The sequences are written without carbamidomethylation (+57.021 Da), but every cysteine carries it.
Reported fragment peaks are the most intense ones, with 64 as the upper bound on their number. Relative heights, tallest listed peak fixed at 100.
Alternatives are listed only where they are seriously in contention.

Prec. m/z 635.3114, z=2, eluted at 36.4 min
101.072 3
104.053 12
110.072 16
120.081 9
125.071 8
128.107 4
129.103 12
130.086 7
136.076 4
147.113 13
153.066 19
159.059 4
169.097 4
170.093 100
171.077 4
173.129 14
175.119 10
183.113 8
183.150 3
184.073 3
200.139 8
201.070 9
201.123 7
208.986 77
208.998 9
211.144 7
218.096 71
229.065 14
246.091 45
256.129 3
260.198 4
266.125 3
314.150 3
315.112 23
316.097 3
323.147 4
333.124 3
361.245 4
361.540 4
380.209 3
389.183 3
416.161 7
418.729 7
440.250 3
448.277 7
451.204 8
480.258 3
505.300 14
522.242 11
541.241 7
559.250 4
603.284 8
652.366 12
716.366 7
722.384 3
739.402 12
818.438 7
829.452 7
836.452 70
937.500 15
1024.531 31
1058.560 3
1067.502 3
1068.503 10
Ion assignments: {"y1": 147.11, "y2": 260.20, "y3": 361.25, "y4": 448.28, "y5": 505.30, "y6": 652.37, "y7": 739.40, "y8": 836.45, "y8(2+)": 418.73, "y9": 937.50, "y10": 1024.53, "b2": 246.09, "b3": 333.12, "y1-H2O": 129.10, "y1-NH3": 130.09, "y8-H2O": 818.44, "b2-NH3": 229.07, "b3-H2O": 315.11, "b3-NH3": 316.10, "b4-H2O": 416.16, "a2": 218.10, "internal PSFG": 389.18, "Imm-M": 104.05, "Imm-F": 120.08}
Proposed sequence: NMSTPSFGSTLK
How sure: 0.99
Modifications: none | Elemental formula: C54H88N14O19S | Calculated monoisotopic mass: 1268.6071 Da | Error: +0.9 ppm | Bonds covered: 10 of 11 | Measured neutral mass: 1268.608 Da
Likely also present: LPASALLGQENR (2+, m/z 634.85): y1 175.12, b2 211.14, b5 440.25, y5 603.28, y6 716.37, y7 829.45, y10 1058.56

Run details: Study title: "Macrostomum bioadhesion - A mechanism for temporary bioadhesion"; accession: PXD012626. Derived from Macrostomum lignano. Sample conditions: strain: DV1; material: tail tissue; extract: deglycosylated. Digestion protease: trypsin. Instrument used: Q Exactive. Fragmentation used: HCD.